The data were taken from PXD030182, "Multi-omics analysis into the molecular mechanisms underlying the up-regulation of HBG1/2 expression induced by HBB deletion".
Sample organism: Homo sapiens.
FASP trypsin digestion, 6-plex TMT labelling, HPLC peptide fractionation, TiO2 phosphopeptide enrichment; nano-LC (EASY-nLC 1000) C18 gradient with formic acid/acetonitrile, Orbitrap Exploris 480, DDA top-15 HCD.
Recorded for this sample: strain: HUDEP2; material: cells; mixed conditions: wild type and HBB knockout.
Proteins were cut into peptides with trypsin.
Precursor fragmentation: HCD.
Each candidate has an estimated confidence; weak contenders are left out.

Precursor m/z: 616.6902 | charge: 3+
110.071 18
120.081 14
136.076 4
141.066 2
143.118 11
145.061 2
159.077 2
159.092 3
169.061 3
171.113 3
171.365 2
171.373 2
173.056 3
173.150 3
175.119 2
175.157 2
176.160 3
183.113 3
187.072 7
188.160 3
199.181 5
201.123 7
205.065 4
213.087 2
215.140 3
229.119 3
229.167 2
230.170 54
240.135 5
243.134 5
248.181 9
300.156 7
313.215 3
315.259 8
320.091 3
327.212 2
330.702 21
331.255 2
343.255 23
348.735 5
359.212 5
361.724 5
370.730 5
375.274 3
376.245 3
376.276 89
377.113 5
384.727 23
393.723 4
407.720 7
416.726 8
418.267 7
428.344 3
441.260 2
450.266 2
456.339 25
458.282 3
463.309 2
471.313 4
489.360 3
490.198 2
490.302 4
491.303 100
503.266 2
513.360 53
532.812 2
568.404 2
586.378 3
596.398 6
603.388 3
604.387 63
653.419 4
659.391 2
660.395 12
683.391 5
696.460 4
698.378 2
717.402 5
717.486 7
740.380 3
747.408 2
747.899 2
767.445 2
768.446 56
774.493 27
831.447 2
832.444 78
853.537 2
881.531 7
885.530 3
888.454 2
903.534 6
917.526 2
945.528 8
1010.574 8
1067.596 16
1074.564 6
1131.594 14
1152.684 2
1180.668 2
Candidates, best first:
1. (+229.16)-LLGM(+15.99)GDIEGLIDK(+229.16), 99%
Monoisotopic mass: 1847.0480 Da
Mass error: +0.4 ppm
Explained intensity: 74%
Bonds covered: 11 of 12
From protein: Signal recognition particle subunit SRP54 (SRP54, P61011)
Protein positions: 294-306
Residues the ladder does not order: G5-D6
Fragment annotation:
y1 +K(+229.16): 376.276
y2 +D: 491.303
y3 +I: 604.387
y5 +GL: 774.493
y6 +E: 903.534
b1 +(+229.16)-L: 343.255
b2 +L: 456.339
b3 +G: 513.360
b4 +M(+15.99): 660.395
b6 +GD: 832.444
b7 +I: 945.528
b8 +E: 1074.564
b9 +G: 1131.594
y3-18: 586.378
y6-18: 885.530
b4-64: 596.398
b5-64: 653.419
b6-64: 768.446
b7-64: 881.531
b8-64: 1010.574
b9-64: 1067.596
a1: 315.259
a2: 428.344
internal-LG-28: 143.118
internal-GD-28: 145.061
internal-EG-28: 159.077
internal-EG-18: 169.061
internal-LG: 171.113
internal-GD: 173.056
internal-EG: 187.072
internal-DI-28: 201.123
internal-GM(+15.99): 205.065
internal-IE-28: 215.140
internal-DI: 229.119
internal-IE: 243.134
internal-IEG: 300.156
internal-M(+15.99)GD: 320.091
internal-GM(+15.99)GD: 377.113
intact tag: 230.170